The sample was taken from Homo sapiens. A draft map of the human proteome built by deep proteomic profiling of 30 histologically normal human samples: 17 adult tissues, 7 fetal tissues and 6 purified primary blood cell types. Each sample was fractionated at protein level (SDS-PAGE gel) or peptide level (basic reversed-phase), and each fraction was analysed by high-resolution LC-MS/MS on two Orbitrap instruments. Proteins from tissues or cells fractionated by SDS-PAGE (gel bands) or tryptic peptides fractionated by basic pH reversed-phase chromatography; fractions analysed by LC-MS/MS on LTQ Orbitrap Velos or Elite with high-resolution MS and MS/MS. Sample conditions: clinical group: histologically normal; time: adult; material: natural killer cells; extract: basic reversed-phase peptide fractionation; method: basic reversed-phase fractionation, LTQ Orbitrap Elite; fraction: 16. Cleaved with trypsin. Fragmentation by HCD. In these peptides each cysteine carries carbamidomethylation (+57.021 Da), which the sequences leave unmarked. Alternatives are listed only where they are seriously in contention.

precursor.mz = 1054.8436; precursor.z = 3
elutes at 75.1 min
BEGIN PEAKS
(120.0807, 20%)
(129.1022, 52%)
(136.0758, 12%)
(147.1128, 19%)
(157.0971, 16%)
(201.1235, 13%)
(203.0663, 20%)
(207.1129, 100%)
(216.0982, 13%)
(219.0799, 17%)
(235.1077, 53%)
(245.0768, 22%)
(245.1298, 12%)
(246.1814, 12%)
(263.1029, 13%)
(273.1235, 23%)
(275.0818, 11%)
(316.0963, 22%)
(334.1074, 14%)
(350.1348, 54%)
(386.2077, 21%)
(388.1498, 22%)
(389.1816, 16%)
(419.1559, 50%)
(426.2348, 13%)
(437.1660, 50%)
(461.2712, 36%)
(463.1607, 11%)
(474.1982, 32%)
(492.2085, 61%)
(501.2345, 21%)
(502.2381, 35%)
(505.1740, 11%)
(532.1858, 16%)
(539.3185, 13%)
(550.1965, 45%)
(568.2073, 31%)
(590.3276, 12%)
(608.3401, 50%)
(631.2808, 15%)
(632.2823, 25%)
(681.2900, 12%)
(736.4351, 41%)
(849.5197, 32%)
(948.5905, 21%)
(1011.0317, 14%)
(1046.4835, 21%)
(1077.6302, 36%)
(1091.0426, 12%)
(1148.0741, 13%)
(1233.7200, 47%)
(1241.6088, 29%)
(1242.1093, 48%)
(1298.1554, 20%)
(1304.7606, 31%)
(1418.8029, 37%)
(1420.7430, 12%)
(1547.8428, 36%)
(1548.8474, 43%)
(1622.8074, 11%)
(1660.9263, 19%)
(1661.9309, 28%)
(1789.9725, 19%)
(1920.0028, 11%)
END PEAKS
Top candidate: SFDSMISTNCTEELENAGVEVLKFSQVK
Match probability: 0.99
Protein match: Glutathione reductase, mitochondrial (GSR, P00390); Protein positions: 269-296; Measured neutral mass: 3161.509 Da
Peak labels: 120.0807 [immonium F]; 129.1022 [y(1)-H2O]; 147.1128 [y(1)]; 157.0971 [int(GV)]; 201.1235 [int(IS)]; 203.0663 [int(DS)]; 207.1129 [a(2)]; 216.0982 [int(TN)]; 219.0799 [int(SM)]; 235.1077 [b(2)]; 245.1298 [int(MI)]; 246.1814 [y(2)]; 263.1029 [int(FD)]; 275.0818 [int(NC)]; 316.0963 [int(DSM-H2O)]; 334.1074 [int(DSM)]; 350.1348 [b(3)]; 419.1559 [b(4)-H2O]; 437.1660 [b(4)]; 461.2712 [y(4)]; 463.1607 [int(STNC)]; 505.1740 [int(NCTE)]; 539.3185 [y(9)^2]; 550.1965 [b(5)-H2O]; 568.2073 [b(5)]; 590.3276 [y(5)-H2O]; 608.3401 [y(5)]; 681.2900 [b(6)]; 736.4351 [y(6)]; 849.5197 [y(7)]; 948.5905 [y(8)]; 1077.6302 [y(9)]; 1233.7200 [y(11)]; 1241.6088 [y(22)^2]; 1242.1093 [y(22)^2 13C]; 1298.1554 [y(23)^2]; 1304.7606 [y(12)]; 1418.8029 [y(13)]; 1547.8428 [y(14)]; 1548.8474 [y(14) 13C]; 1660.9263 [y(15)]; 1661.9309 [y(15) 13C]; 1789.9725 [y(16)]